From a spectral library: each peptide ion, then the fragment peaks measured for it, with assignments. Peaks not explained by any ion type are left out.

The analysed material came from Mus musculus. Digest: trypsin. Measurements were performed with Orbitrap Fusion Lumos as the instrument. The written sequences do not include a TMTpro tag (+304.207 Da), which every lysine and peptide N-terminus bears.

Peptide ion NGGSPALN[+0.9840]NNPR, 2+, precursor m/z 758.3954
175.118	15	y1
255.145	15	y2-NH3
272.171	16	y2
305.213	17	tag ion
419.256	10	b1
500.257	100	y4
615.282	17	y5
620.330	6	b4
749.878	6	parent-NH3²⁺
788.419	11	b6
1016.530	14	b8
Conf.: near certain, 99%

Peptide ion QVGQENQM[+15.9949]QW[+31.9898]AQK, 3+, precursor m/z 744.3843
186.087	7	GQ internal
243.108	5	NQ internal
276.101	12	QM[+15.9949] internal
305.214	21	tag ion
390.143	3	NQM[+15.9949] internal
405.278	15	a1
433.272	100	b1
451.319	100	y1
494.170	6	M[+15.9949]QW[+31.9898] internal
504.345	12	a2
532.341	67	b2
561.366	12	a3
562.351	28	y2-NH3
579.378	51	y2
589.362	46	b3
633.388	7	y3-NH3
650.415	51	y3
689.425	13	a4
717.421	57	b4
818.466	8	a5
846.462	41	b5
851.460	14	y4-NH3
868.483	23	y4
932.514	4	a6
943.485	7	b6-NH3
960.506	29	b6
996.541	12	y5
1070.554	4	b7-H2O
1071.539	5	b7-NH3
1079.577	5	y6-CH4SO
1088.563	30	b7
1171.601	12	b8-CH4SO
1235.600	6	b8
Conf.: very likely, 90%

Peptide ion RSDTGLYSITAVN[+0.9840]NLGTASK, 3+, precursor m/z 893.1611
136.075	17	imm. Y
145.097	7	TA-CO internal
173.092	10	TA internal
202.082	5	N[+0.9840]N-CO internal
230.077	29	N[+0.9840]N internal
305.214	25	tag ion
329.145	6	VN[+0.9840]N internal
343.160	5	N[+0.9840]NL internal
411.224	6	b5²⁺
451.319	57	y1
461.315	6	b1
538.351	88	y2
591.383	6	y3-H2O
609.389	61	y3
646.348	8	b3-NH3
663.373	51	b3
710.435	31	y4
735.399	28	b11²⁺
749.446	8	y5-H2O
767.457	93	y5
784.931	7	b12²⁺
804.415	8	b5-NH3
842.447	8	b13²⁺
880.539	31	y6
906.532	30	a6
917.500	13	b6-NH3
934.527	27	b6
977.562	8	y7-NH3
994.583	28	y7
1069.594	23	a7
1091.598	6	y8-H2O
1097.589	40	b7
1109.607	36	y8
1156.623	33	a8
1166.611	41	b8-H2O
1184.621	100	b8
1208.673	7	y9
1269.710	40	a9
1297.707	31	b9
1363.738	5	y11-NH3
1398.752	60	b10
1441.793	25	a11
1451.779	27	b11-H2O
1469.786	10	b11
1540.859	12	a12
1568.861	7	b12
Conf.: near certain, 99%

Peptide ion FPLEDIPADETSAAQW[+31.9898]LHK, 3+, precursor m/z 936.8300
110.071	9	imm. H
120.081	6	imm. F
141.103	4	PA-CO internal
169.097	6	PA internal
211.144	8	PL internal
245.076	6	ED internal
284.124	21	PAD internal
294.693	11	y2²⁺
305.215	30	tag ion
340.188	6	PLE internal
413.167	18	PADE internal
424.289	28	a1
451.320	69	y1
452.283	100	b1
455.214	34	PLED internal
514.214	6	PADET internal
588.379	50	y2
662.421	14	b3
701.465	11	y3
791.463	9	b4
802.410	6	y11-H2O²⁺
902.505	10	y4-NH3
906.490	96	b5
919.533	20	y4
1019.574	62	b6
1047.589	7	y5
1118.626	20	y6
1276.689	7	y8
1789.899	25	y13
1790.910	31	y13 13C
Conf.: very likely, 90%